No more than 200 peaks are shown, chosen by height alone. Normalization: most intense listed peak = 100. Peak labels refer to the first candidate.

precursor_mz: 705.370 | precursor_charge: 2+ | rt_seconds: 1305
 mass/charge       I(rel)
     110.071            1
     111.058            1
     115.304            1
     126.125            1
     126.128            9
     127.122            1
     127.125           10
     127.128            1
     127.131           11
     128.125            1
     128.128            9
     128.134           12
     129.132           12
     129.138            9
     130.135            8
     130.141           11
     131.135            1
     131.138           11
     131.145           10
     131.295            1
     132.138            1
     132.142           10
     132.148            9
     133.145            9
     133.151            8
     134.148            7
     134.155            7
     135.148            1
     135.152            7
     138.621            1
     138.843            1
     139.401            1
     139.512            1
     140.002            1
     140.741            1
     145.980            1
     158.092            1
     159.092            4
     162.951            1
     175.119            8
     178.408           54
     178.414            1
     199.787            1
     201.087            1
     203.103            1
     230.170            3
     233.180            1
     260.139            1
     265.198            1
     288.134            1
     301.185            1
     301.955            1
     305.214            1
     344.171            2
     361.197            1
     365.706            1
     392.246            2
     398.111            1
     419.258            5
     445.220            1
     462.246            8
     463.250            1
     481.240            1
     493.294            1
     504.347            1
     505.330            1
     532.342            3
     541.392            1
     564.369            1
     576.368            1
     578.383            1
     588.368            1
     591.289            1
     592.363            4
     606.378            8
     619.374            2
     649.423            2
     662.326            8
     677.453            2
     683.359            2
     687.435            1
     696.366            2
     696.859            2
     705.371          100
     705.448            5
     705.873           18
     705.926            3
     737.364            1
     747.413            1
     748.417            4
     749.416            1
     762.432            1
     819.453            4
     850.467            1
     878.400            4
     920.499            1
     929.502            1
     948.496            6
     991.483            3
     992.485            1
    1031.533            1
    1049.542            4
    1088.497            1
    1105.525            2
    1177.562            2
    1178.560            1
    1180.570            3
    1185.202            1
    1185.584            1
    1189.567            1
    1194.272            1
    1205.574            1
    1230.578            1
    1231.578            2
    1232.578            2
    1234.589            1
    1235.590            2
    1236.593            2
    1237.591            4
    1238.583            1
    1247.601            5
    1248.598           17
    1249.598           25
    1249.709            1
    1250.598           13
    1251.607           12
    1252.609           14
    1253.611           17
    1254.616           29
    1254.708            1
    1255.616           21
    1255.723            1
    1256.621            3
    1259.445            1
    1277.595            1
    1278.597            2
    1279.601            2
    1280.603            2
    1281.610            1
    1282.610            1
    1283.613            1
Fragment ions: 175.119 is y1; 361.197 is y2; 462.246 is y3; 591.289 is y4; 662.326 is y5; 878.400 is y7; 991.483 is y8; 419.258 is b1; 532.342 is b2; 619.374 is b3; 748.417 is b4; 819.453 is b5; 948.496 is b6; 1049.542 is b7; 158.092 is y1-NH3; 344.171 is y2-NH3; 445.220 is y3-NH3; 1031.533 is b7-H2O; 504.347 is a2; 920.499 is a6; 696.366 is prec-H2O^2; 696.859 is prec-NH3^2; 705.371 is prec^2; 159.092 is immonium W; 305.214 is tag ion; 126.125 is tag reporter; 126.128 is tag reporter; 127.122 is tag reporter; 127.125 is tag reporter; 127.128 is tag reporter; 127.131 is tag reporter; 128.125 is tag reporter; 128.128 is tag reporter; 128.134 is tag reporter; 129.132 is tag reporter; 129.138 is tag reporter; 130.135 is tag reporter; 130.141 is tag reporter; 131.135 is tag reporter; 131.138 is tag reporter; 131.145 is tag reporter; 132.138 is tag reporter; 132.142 is tag reporter; 132.148 is tag reporter; 133.145 is tag reporter; 133.151 is tag reporter; 134.148 is tag reporter; 134.155 is tag reporter; 135.148 is tag reporter; 135.152 is tag reporter; 463.250 is y3 M+1; 705.873 is prec^2 M+1; 749.416 is b4 M+1; 992.485 is y8 M+1
Putative IDs:
1) (tmtpro)-NLSEAETWR	99%
Chemical formula: C55[13C]7H97N15[15N]2O20; Theoretical neutral mass: 1408.7271 Da; Bonds covered: 8 of 8; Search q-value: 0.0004; Taxon: Homo sapiens; Observed mass: 1408.725 Da; Order not shown by the fragments: none

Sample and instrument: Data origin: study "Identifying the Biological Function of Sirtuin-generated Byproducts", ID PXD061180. The biological material was derived from Homo sapiens. Experimental condition: strain: HCT116; material: cell lysate; extract: soluble fraction after 48-58 °C heat gradient; multiplexed treatments: water control, O-acetyl-ADP-ribose, ADP-ribose, nicotinamide, NAD, AMP (1 mM each). The proteins underwent trypsin digestion. Run on Orbitrap Fusion Lumos, fragmented with HCD.